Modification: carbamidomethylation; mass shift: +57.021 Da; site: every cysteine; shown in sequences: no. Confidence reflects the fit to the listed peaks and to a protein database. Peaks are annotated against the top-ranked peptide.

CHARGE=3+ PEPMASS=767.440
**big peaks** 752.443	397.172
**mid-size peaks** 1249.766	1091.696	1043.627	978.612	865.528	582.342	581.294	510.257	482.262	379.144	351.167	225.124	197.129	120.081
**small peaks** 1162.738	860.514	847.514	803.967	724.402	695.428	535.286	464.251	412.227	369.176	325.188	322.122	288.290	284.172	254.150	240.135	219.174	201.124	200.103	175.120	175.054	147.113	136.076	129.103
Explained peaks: 147.113: y1 +K | 284.172: y2 +H | 412.227: y3 +Q | 582.342: y5 +GL | 752.443: y7 +GI | 865.528: y8 +L | 978.612: y9 +L | 1091.696: y10 +L | 1162.738: y11 +A | 1249.766: y12 +S | 803.967: y16^2 | 860.514: y17^2 +L | 225.124: b2 +(pyro)-QL | 397.172: b4 +GD | 510.257: b5 +L | 581.294: b6 +A | 129.103: y1-H2O | 197.129: a2 | 254.150: a3 | 369.176: a4 | 482.262: a5 | 200.103: int. AQ | 201.124: int. LS
Sequences that fit: {"(pyro)-QLGDLALSAAQSALLLGIGLQHK": "99%"}
Elemental formula: C103H174N28O31; Protein match: RNA cytidine acetyltransferase (NAT10, Q9H0A0); Residues: 853-875; Organism: Homo sapiens; Precursor neutral mass: 2299.298 Da

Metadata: organism=Homo sapiens. Sample conditions: run type: fraction series; strain: HEK293; material: cells; dose: 250 µg peptide; fraction: 06. Peptide fragmentation: HCD.